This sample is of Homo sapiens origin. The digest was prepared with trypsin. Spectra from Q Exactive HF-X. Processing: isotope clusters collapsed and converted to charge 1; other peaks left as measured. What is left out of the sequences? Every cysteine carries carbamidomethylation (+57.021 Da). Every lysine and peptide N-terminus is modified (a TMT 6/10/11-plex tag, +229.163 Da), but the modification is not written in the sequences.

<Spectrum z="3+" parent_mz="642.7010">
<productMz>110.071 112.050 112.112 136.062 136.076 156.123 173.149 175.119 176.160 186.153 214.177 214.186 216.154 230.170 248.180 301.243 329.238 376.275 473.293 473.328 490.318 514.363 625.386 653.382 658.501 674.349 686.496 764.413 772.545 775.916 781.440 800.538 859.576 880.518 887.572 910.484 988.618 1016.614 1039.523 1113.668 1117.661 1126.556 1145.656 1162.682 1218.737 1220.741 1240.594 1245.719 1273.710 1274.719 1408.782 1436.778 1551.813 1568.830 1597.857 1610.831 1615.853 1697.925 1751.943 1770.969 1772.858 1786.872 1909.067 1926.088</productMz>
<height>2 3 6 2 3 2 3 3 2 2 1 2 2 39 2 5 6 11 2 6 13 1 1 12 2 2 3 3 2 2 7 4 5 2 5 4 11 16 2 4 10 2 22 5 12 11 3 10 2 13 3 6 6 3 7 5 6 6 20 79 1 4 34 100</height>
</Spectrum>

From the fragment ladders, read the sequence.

The 3+ precursor at m/z 642.7010 corresponds to a neutral mass of 1925.081 Da.

Here is the y series, read from the C-terminus and starting from water plus a proton (19.018):
y1 376.275: +357.257 = K(+229.16)
y2 490.318: +114.043 = N
y3 653.382: +163.064 = Y
y4 781.440: +128.058 = Q
y5 910.484: +129.044 = E
y6 1039.523: +129.039 = E
y7 1126.556: +87.033 = S
y8 1240.594: +114.038 = N
y9 1597.857: +357.263 = K(+229.16)
Interval from the last y ion to the full peptide (MH+): 328.23 = V with the terminal +229.16

b series read N-terminus first; origin at a proton (1.007):
b1 329.238: +328.231 = V with the terminal +229.16
b2 686.496: +357.258 = K(+229.16)
b3 800.538: +114.042 = N
b4 887.572: +87.034 = S
b5 1016.614: +129.042 = E
b6 1145.656: +129.042 = E
b7 1273.710: +128.054 = Q
b8 1436.778: +163.068 = Y
MH+ minus water minus the last b ion: 471.30 = maybe K(+229.16) + N; order not shown

We match the spectrum to VKNSEEQYNK, calculated mass 1925.083 Da.

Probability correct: 99%
Fragment annotation: 136.08 immonium Y, 230.17 cleaved tag, 301.24 a1, 329.24 b1, 376.28 y1, 473.29 y2-NH3, 490.32 y2, 653.38 y3, 658.50 a2, 686.50 b2, 764.41 y4-NH3, 772.55 a3, 775.92 b9(2+), 781.44 y4, 800.54 b3, 859.58 a4, 887.57 b4, 910.48 y5, 988.62 a5, 1016.61 b5, 1039.52 y6, 1117.66 a6, 1126.56 y7, 1145.66 b6, 1240.59 y8, 1245.72 a7, 1273.71 b7, 1408.78 a8, 1436.78 b8, 1597.86 y9, 1926.09 p